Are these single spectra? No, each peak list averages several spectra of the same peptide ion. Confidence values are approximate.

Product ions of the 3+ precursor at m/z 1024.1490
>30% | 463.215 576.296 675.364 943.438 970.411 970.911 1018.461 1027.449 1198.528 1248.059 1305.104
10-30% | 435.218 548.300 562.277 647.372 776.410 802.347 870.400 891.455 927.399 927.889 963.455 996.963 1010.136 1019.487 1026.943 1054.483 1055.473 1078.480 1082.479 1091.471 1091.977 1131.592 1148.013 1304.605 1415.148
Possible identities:
1. LEGYLVTNQISSYC(+57.02)NHIN(+0.98)GVAGQNFDR (prob. 90%)
Molecular formula: C132H200N38O45S
Calculated mass: 3069.4250 Da
Intensity explained: 77%
Cleavages seen: 9 of 26
Residues the ladder does not order: L1-E2, G3-Y4, N8-Q9, S11-I17, G19-R27
Labelled peaks: 675.36 b6 | 1198.53 y21++ | 463.22 b4 | 576.30 b5 | 970.91 y17++ isotope | 1018.46 p-NH3+++ | 1248.06 y22++ | 970.41 y17++ | 1305.10 y23++ isotope | 943.44 y25+++ | 1027.45 y18++ isotope | 548.30 a5 | 435.22 a4 | 776.41 b7 | 963.46 y9 | 1078.48 y10 | 1026.94 y18++ | 647.37 a6 | 1304.61 y23++ | 1054.48 b18++ | 996.96 b17++ | 1131.59 b10

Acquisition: The sample derives from Zea mays. Fragmentation was carried out by CID.